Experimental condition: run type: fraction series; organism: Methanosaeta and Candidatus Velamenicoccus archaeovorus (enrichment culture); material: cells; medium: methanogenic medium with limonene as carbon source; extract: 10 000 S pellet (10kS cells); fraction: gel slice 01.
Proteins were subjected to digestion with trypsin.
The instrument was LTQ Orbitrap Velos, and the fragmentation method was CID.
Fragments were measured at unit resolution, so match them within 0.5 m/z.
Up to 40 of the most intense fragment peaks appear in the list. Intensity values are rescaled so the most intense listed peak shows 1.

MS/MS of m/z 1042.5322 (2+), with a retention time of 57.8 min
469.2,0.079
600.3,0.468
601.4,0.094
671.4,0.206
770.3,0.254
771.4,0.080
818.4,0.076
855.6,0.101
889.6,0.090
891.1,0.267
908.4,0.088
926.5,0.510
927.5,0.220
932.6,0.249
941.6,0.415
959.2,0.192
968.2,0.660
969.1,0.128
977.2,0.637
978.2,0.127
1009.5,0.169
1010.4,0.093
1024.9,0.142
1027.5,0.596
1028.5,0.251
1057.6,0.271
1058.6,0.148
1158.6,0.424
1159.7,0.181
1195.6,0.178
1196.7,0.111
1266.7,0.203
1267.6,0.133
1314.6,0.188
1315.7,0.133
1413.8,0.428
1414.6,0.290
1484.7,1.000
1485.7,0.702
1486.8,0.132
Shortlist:
  AGGHSFGGVGVTPAAFAPQATAI, very strong, 99%
Calculated monoisotopic mass: 2083.0487 Da
Mass error: +0.6 ppm
Backbone bonds with an ion: 11 of 22
Cleavage: one end was not made by the enzyme
Order taken from the database: A1-G8, G10-V11, P13-A14, F16-A17, P18-Q19
Peaks accounted for: y6 600.3 | y8 818.4 | y9 889.6 | y11 1057.6 | y12 1158.6 | y14 1314.6 | y15 1413.8 | b9 770.3 | b11 926.5 | b12 1027.5 | b14 1195.6 | b15 1266.7 | b17 1484.7 | b19^2+ 855.6 | b20^2+ 891.1 | b21^2+ 941.6 | b22^2+ 977.2 | b11-H2O 908.4 | b12-H2O 1009.5 | y7 or b8 671.4 | y6 13C 601.4 | b9 13C 771.4 | b11 13C 927.5 | b12-H2O 13C 1010.4 | b12 13C 1028.5 | y11 13C 1058.6 | y12 13C 1159.7 | b14 13C 1196.7 | b15 13C 1267.6 | y14 13C 1315.7 | y15 13C 1414.6 | b17 13C 1485.7